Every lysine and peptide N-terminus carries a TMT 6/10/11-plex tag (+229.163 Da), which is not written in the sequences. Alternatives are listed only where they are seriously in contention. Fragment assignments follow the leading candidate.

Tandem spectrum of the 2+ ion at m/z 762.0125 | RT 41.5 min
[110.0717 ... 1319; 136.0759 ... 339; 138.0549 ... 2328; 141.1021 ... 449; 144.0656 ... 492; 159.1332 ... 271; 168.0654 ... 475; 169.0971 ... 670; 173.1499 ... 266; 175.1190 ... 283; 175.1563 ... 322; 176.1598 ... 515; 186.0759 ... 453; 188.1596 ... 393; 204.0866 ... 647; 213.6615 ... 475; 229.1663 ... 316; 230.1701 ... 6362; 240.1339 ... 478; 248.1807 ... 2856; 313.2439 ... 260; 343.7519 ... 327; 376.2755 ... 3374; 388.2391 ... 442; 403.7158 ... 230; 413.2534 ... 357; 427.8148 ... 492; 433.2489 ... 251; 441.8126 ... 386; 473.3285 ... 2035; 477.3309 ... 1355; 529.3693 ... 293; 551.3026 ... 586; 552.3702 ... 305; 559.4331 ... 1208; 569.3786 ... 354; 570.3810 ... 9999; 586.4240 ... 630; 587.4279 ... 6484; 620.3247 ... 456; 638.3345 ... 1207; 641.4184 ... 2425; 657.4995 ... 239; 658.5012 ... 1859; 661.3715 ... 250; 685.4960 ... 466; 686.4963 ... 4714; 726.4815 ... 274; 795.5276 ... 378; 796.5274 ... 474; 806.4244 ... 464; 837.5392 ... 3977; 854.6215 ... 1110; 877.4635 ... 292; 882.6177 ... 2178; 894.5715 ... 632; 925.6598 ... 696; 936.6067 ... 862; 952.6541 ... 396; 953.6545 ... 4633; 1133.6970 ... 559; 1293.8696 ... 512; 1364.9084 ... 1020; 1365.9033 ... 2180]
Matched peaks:
- 376.2755: y1
- 473.3285: y2
- 570.3810: y3
- 641.4184: y4
- 837.5392: y6
- 936.6067: y7
- 587.4279: b1
- 686.4963: b2
- 882.6177: b4
- 441.8126: b4++
- 953.6545: b5
- 477.3309: b5++
- 552.3702: y3-H2O
- 559.4331: a1
- 658.5012: a2
- 854.6215: a4
- 925.6598: a5
- 141.1021: internal AP-CO
- 169.0971: internal AP
- 230.1701: cleaved tag
Peptide call: KVPVAPPK
Chance of being right: 0.99
Formula: C64[13C]12H130N13[15N]3O15; Theoretical neutral mass: 1522.0215 Da; Share of listed intensity explained: 68%; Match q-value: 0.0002; Source protein: Titin (TTN, A0A5F5PKC5); Organism: Equus caballus; Precursor neutral mass: 1522.010 Da; Stretches of unproven order: P3-V4

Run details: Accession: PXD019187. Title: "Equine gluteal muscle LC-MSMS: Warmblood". This one is from Equus caballus. Snap-frozen gluteal muscle in RIPA buffer; FASP trypsin digest; C18 desalting; TMT10 labelling, pooled; OFFGEL fractionation into 12 fractions; EASY-nLC 1200 C18 nano-LC; Q Exactive HF-X, top 20 HCD. Recorded for this sample: strain: Warmblood; material: gluteus medius muscle; mixed groups: myofibrillar myopathy and control horses in one TMT10 set; extract: RIPA buffer protein extract, tryptic peptides. Enzymatic digestion was performed using trypsin.